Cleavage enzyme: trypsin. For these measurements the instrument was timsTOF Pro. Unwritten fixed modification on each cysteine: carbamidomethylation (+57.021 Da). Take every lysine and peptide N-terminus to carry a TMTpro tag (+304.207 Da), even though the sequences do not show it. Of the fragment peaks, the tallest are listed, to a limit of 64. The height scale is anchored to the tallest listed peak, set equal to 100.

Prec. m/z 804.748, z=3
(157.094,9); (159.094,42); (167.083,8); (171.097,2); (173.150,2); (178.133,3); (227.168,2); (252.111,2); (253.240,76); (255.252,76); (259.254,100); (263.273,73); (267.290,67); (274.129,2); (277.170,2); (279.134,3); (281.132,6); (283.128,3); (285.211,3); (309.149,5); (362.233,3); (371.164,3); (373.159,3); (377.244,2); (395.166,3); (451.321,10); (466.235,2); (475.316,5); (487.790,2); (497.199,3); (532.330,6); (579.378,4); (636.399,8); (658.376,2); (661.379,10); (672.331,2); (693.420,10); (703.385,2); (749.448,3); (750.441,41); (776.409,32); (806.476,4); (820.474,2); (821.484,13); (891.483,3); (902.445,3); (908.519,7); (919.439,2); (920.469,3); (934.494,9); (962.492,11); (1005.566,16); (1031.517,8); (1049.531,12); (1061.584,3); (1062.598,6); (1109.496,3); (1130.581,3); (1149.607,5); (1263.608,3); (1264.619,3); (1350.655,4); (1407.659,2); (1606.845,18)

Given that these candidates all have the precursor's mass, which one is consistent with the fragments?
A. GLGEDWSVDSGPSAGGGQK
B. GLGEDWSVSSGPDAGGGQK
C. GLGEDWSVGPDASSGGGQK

GLGEDWSVDSGPSAGGGQK, candidate A.

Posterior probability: 99%
Identified fragments:
W immonium: 159.094
b1: 362.233
y1: 451.321
b2: 475.316
y2: 579.378
y3: 636.399
b4: 661.379
y4: 693.420
y5: 750.441
b5: 776.409
y6: 821.484
y7-17: 891.483
y7: 908.519
a6: 934.494
b6: 962.492
y8: 1005.566
b7-18: 1031.517
b7: 1049.531
y9: 1062.598
b8-18: 1130.581
y10: 1149.607
b9: 1263.608
b9 isotope: 1264.619
b10: 1350.655
b11: 1407.659